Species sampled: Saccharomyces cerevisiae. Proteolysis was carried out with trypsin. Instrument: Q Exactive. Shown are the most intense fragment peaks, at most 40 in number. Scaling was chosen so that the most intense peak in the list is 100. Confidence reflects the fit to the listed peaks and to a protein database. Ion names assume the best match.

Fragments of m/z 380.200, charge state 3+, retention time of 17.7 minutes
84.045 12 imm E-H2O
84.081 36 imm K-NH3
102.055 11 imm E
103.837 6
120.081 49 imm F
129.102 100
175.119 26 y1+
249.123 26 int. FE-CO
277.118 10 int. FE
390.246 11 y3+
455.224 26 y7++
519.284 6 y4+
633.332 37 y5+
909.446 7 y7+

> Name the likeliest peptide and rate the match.
TKFENESKR
Est. probability: 99%
Other contenders: nothing close

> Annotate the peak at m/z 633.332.
m/z: 633.332 | Ion: y5+ | Description: the last 5 residues (NESKR), charge 1+

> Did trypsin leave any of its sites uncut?
Number missed: 2, directly after K2 and K8.

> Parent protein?
Nitrogen permease reactivator protein (NPR1, P22211), residues 471 to 479.

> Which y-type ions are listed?
y1, y3, y4, y5 and y7.